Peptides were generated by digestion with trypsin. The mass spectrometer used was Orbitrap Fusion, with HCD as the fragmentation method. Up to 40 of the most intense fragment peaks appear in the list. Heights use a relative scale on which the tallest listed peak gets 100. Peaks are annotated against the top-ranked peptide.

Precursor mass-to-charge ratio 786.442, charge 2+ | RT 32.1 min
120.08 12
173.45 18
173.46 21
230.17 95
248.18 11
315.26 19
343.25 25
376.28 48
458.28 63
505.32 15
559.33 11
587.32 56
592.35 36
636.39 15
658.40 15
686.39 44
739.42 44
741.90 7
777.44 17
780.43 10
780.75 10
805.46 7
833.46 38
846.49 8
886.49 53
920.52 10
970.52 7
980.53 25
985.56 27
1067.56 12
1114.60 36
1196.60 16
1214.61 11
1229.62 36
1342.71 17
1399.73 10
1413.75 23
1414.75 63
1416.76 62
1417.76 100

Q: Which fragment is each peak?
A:
y1 +K[TMT6plex]	376.28
y2 +E	505.32
y3 +S	592.35
y4 +F	739.42
y5 +F	886.49
y6 +V	985.56
y7 +E	1114.60
y8 +D	1229.62
b1 +[TMT6plex]-L	343.25
b2 +D	458.28
b3 +E	587.32
b4 +V	686.39
b5 +F	833.46
b6 +F	980.53
b7 +S	1067.56
b8 +E	1196.60
a1	315.26
a3	559.33
a4	658.40
a5	805.46
precursor-H2O++	777.44
imm. F	120.08
tag ion	230.17

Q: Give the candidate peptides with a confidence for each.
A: [TMT6plex]-LDEVFFSEK[TMT6plex]
Certainty: 99%

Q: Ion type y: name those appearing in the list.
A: y1, y2, y3, y4, y5, y6, y7 and y8.

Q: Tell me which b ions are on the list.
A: b1, b2, b3, b4, b5, b6, b7 and b8.

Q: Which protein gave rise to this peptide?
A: Proteasome subunit alpha type-4 (PSMA4, P25789), residues 56 to 64.

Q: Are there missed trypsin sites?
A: Zero missed sites.